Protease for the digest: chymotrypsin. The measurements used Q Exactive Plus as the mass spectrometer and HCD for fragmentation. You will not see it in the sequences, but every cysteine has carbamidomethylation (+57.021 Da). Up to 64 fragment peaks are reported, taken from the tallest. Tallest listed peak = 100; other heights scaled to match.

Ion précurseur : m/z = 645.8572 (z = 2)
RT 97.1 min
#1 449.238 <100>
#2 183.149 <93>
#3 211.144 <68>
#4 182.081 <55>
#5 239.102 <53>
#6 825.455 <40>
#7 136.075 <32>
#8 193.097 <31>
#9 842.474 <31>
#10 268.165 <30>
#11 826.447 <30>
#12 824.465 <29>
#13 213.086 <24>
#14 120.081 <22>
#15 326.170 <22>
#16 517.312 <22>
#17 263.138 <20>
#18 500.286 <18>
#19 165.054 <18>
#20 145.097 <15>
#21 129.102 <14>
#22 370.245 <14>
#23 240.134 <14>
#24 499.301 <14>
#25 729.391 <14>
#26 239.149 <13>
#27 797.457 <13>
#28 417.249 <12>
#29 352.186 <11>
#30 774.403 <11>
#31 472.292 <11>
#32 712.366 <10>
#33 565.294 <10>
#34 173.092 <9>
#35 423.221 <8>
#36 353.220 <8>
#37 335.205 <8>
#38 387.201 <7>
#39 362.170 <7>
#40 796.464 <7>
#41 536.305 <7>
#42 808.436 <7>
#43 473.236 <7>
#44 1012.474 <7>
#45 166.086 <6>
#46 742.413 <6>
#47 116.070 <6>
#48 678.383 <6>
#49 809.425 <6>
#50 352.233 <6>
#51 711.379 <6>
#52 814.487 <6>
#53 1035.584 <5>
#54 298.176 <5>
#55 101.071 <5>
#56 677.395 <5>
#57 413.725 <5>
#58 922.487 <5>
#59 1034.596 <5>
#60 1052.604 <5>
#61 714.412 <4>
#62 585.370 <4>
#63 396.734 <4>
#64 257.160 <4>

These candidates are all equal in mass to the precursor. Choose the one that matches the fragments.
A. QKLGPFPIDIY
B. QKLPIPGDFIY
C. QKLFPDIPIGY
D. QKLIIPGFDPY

Candidate C, QKLFPDIPIGY. Tally of matched b and y ions: 3 for A, 3 for B, 11 for C and 3 for D.

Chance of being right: 99%
Explained peaks:
101.071: a1
120.081: immonium F
136.075: immonium Y
182.081: y1
183.149: int. IP-CO
211.144: int. IP
213.086: int. PD
239.102: y2
239.149: b2-H2O
240.134: b2-NH3
257.160: b2
268.165: int. PIG
326.170: int. PDI
352.186: y3
352.233: b3-H2O
353.220: b3-NH3
370.245: b3
423.221: int. PDIP
449.238: y4
473.236: int. LFPD
499.301: b4-H2O
500.286: b4-NH3
517.312: b4
536.305: int. PDIPI
711.379: b6-H2O
712.366: b6-NH3
729.391: b6
774.403: y7
824.465: b7-H2O
825.455: b7-NH3
842.474: b7
1034.596: b9-H2O
1035.584: b9-NH3
1052.604: b9